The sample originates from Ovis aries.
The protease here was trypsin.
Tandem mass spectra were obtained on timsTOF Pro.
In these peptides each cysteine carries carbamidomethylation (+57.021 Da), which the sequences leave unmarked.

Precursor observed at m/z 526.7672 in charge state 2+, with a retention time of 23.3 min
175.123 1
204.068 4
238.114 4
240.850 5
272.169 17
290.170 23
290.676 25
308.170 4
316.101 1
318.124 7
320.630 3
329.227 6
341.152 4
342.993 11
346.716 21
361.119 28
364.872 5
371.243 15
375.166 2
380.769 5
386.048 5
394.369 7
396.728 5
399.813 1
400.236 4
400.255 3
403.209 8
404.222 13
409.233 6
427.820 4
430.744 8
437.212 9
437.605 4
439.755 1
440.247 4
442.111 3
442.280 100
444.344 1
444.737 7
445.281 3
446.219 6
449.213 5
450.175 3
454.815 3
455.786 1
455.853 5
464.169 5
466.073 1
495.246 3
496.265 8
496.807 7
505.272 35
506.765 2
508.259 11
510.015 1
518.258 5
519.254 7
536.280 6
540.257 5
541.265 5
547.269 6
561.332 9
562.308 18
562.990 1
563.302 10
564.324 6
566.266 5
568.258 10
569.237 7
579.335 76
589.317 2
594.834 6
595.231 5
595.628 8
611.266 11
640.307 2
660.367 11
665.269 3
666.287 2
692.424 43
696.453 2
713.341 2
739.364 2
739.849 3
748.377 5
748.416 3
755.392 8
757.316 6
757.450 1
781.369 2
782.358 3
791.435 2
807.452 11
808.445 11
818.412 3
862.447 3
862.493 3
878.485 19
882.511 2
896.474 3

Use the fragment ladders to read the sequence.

Precursor m/z 526.7672 at 2+ works out to 1051.520 Da neutral mass.

y series, read from the C-terminus, beginning at water plus a proton (19.018):
y2 272.169: +253.151 = a gap, perhaps P + R
y3 371.243: +99.074 = V
y4 442.280: +71.037 = A
y5 579.335: +137.055 = H
y6 692.424: +113.089 = L/I
y7 807.452: +115.028 = D
y8 878.485: +71.033 = A
Mass difference, last y ion to MH+: 174.04 = an unassigned stretch

The b series goes from the N-terminus, and its starting value is a proton (1.007):
b? 361.119: +360.112 = an unassigned stretch
b? 611.266: +250.147 = a gap, perhaps H + L/I
b? 781.369: +170.103 = a gap, perhaps A + V, or G + L/I
From the end of the b ladder to the whole peptide (MH+, less water): 253.15 = a gap, perhaps P + R

Together the steps give [gap 174.04]ADLHAV[gap 253.151], with each open stretch written as its mass. Each L may be isoleucine.

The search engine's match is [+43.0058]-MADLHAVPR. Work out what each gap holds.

- [+43.0058]-M: calculated 174.046, observed 174.04
- PR: calculated 253.154, observed 253.151
Peptide mass: 1051.523 Da (calculated).

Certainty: 90%
Fragment matches: y2 272.169 | y5(2+) 290.170 | int(HAV) 308.170 | y6(2+) 346.716 | b3 361.119 | y3 371.243 | y7(2+) 404.222 | y8-H2O(2+) 430.744 | y4 442.280 | prec-NH3(2+) 518.258 | y5-NH3 562.308 | y5 579.335 | b5 611.266 | y6 692.424 | b7 781.369 | y7 807.452 | y8 878.485